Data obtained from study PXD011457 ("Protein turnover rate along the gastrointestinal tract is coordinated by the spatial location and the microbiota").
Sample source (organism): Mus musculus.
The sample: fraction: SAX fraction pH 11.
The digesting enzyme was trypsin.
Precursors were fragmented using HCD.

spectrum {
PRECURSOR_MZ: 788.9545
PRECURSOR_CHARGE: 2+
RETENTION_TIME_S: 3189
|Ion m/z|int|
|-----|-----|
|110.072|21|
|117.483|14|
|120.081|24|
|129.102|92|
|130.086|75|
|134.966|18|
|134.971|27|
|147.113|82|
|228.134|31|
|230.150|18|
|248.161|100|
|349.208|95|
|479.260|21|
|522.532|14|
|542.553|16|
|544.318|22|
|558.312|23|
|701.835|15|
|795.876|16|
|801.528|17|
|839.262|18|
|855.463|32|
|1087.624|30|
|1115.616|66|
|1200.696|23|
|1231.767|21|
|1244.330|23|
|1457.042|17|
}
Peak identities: 147.113 [y1 +K] | 248.161 [y2 +T] | 349.208 [y3 +T] | 228.134 [b3 +AGV] | 855.463 [b8] | 1115.616 [b10 +LF] | 558.312 [b10^2] | 129.102 [y1-H2O] | 130.086 [y1-NH3] | 230.150 [y2-H2O] | 1087.624 [a10] | 120.081 [imm F]
Leading candidate: AGVVKREDLFITTK
ID confidence: probable
Modifications: none
Calculated mass: 1575.8984 Da
Mass error: -2.5 ppm
Matched intensity: 69%
From protein: Aldo-keto reductase family 1 member C13 (Akr1c13, Q8VC28)
Neutral mass: 1575.894 Da
Residues the ladder does not order: A1-V3, V4-D8, L9-F10